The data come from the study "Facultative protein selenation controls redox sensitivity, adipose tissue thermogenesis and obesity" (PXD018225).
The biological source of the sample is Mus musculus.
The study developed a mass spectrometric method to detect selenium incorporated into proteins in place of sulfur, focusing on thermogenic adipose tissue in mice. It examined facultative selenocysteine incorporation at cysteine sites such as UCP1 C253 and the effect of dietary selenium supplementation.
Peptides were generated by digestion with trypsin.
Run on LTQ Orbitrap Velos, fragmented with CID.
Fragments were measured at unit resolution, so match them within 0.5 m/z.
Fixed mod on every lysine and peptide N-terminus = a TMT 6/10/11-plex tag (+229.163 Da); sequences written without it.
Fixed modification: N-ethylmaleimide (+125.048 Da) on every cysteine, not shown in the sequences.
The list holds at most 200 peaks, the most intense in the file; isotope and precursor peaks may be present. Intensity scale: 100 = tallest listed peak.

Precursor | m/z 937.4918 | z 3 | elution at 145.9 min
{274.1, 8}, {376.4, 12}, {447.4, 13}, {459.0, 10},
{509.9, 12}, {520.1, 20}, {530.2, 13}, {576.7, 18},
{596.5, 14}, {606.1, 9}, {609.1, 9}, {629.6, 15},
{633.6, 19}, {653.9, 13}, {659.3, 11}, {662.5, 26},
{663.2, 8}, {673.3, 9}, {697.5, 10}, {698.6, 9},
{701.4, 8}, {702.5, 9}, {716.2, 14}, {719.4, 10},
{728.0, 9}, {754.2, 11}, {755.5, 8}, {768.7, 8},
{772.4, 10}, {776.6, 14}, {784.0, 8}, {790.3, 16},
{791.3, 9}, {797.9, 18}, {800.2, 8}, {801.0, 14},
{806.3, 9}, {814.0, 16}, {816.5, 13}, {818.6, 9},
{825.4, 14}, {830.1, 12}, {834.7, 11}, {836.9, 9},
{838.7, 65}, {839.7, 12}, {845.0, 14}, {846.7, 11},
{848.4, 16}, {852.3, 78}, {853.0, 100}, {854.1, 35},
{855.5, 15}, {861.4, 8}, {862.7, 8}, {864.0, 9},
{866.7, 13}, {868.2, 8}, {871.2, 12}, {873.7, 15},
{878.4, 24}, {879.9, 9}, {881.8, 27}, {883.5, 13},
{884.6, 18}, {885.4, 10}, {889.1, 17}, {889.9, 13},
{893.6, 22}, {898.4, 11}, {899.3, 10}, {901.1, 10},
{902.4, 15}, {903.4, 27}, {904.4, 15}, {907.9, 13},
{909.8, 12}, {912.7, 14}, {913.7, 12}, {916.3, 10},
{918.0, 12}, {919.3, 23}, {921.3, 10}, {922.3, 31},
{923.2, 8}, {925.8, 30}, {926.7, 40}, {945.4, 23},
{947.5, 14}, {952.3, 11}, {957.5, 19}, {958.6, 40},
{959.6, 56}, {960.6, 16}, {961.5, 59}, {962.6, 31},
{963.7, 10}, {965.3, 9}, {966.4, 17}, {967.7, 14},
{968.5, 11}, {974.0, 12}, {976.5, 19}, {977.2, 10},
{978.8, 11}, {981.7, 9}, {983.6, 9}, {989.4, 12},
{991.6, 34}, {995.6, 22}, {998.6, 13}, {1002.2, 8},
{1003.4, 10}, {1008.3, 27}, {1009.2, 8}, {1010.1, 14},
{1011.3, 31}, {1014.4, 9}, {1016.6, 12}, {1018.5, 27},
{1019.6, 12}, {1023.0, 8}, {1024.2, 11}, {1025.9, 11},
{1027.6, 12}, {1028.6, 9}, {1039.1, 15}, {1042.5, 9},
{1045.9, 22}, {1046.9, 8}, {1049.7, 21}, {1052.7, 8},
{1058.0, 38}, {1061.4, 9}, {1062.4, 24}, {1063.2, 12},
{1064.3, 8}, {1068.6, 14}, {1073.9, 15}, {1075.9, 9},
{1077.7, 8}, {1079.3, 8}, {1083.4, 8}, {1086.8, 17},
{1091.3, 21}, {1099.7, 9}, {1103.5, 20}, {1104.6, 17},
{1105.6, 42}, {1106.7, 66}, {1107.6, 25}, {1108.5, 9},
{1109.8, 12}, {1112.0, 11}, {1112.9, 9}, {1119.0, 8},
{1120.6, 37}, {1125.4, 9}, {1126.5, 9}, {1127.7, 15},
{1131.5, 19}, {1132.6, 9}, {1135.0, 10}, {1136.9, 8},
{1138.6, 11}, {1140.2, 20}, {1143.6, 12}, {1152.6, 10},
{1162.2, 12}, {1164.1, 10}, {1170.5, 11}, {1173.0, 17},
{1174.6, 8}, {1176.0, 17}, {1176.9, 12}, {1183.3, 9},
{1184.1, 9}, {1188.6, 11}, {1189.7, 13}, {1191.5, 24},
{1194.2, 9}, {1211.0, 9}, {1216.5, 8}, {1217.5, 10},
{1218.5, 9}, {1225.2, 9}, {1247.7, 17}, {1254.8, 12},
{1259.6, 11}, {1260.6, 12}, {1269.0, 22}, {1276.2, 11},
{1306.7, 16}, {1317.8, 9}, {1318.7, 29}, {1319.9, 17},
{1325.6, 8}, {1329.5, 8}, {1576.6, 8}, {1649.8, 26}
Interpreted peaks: y2 274.1 | y11++ 609.1 | y14++ 776.6 | y7 790.3 | y7 isotope 791.3 | b5 848.4 | y8 903.4 | y8 isotope 904.4 | b6 961.5 | b6 isotope 962.6 | b16-H2O++ 1002.2 | b16++ 1011.3 | y9 1016.6 | b7 1018.5 | b7 isotope 1019.6 | y10 1103.5 | y10 isotope 1104.6 | b8 1131.5 | y21++ or b19++ 1176.0 | b9 1259.6 | b22++ 1318.7 | b12-H2O 1576.6
Matches:
1. N(deam)DFQLIGIQDGYLSLLQDSGEVR (weak, 50%)
2. NDFQ(deam)LIGIQDGYLSLLQDSGEVR (very weak, 35%)
3. anything else (very weak, 15%)
From protein: Eukaryotic translation initiation factor 5A-1 (Eif5a, P63242); Residues: 87-109